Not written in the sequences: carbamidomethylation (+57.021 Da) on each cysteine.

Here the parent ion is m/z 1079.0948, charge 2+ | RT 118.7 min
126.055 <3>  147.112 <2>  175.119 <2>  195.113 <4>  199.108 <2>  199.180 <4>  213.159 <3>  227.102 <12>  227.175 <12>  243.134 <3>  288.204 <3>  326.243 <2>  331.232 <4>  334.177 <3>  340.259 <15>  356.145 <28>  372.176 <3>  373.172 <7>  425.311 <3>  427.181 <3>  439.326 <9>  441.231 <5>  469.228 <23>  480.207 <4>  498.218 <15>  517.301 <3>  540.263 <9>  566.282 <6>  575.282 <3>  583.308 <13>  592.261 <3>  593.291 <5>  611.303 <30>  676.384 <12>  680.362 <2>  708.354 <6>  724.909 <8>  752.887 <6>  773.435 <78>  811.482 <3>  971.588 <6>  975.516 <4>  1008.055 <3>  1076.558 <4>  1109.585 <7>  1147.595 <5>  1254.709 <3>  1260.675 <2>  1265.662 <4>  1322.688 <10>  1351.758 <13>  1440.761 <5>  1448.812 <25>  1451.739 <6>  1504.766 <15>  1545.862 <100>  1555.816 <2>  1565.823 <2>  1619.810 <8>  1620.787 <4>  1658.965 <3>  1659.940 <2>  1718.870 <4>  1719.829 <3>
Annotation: 1504.766 = y15 | 340.259 = b3 | 227.175 = b2 | 439.326 = b4 | 1619.810 = y16 | 752.887 = y15 2+ | 1147.595 = y12 | 1440.761 = b14 | 1076.558 = y11 | 1718.870 = y17 | 199.180 = a2 | 975.516 = y10 | 517.301 = y5 | 147.112 = y1 | 1260.675 = y13
Ranking: {"LIIVVDPM[Oxidation]LATGNSSIAAIDK": "99%"}
Molecular formula: C95H165N23O31S; Calculated monoisotopic mass: 2156.1763 Da; Mass error: -0.6 ppm; Observed mass: 2156.175 Da; Residues whose order the peaks leave open: P7-M8, G12-S14, S15-I16, A17-D20
Likely interfering peptide: AAPEELPPPPADVQLLTEIR, charge 2, m/z 1078.59; its peaks: 175.119 = y1 | 288.204 = y2 | 498.218 = b5 | 611.303 = b6 | 708.354 = b7 | 971.588 = y8 | 1254.709 = y11 | 1351.758 = y12 | 1448.812 = y13 | 1545.862 = y14

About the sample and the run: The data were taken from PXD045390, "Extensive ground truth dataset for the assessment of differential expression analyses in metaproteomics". A ground-truth metaproteomics dataset built to benchmark statistical methods for differential protein abundance. Six microbes were grown in biological quadruplicate under one or two conditions (temperature, light, medium, or closely related strains) and their peptides were mixed at defined ratios into three background matrices (mouse feces, sterile corn root, gnotobiotic mouse feces), giving 13 mixes of different complexity in quadruplicate; pure cultures were also measured. The sample was digested using trypsin. Tandem mass spectra were obtained on Orbitrap Exploris 480 by means of HCD fragmentation.